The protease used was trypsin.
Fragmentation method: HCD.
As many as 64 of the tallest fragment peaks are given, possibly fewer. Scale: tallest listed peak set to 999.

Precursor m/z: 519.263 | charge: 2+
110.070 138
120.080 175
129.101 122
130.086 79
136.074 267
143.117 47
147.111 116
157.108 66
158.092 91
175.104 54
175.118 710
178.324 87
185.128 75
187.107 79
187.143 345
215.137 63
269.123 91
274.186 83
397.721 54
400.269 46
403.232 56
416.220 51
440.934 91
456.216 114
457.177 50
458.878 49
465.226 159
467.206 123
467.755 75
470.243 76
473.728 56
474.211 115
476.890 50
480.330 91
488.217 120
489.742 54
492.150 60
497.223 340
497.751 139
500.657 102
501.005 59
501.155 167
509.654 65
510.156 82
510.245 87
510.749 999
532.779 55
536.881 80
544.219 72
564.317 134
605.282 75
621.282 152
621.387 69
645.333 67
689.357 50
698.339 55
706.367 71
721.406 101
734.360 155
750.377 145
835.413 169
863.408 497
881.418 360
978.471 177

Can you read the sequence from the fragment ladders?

A precursor at m/z 519.263 with charge 2+ means a neutral mass of 1036.511 Da.

y series | from C-terminus | start H2O + H+ (19.018):
y1 175.118: +156.100 = R
y? 564.317: +389.199 = a gap that this step does not resolve
y? 750.377: +186.060 = a gap, perhaps W, or A + D, or E + G
y? 881.418: +131.041 = M
The whole peptide (MH+) lies 156.10 above the last y ion, matching R

We read the b series from the N-terminus, starting from a proton (1.007):
b? 474.211: +473.204 = a gap that this step does not resolve
b? 621.282: +147.071 = F
b? 734.360: +113.078 = L/I
b? 863.408: +129.048 = E
From: last b ion; to: whole peptide (MH+ - H2O); difference: 156.10 = R

These singly charged ions give only part of the sequence: RM[186.060]FLER. L = Leu or Ile.

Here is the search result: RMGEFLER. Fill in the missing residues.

Gap 186.060 -> GE (186.064)
The peptide's calculated mass is 1036.512 Da.

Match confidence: firm
Fragment ions: 120.080 (imm F) | 157.108 (y1-H2O) | 158.092 (y1-NH3) | 175.118 (y1) | 457.177 (b4-NH3) | 474.211 (b4) | 510.749 (precursor-NH3++) | 564.317 (y4) | 621.282 (b5) | 706.367 (a6) | 734.360 (b6) | 750.377 (y6) | 835.413 (a7) | 863.408 (b7) | 881.418 (y7)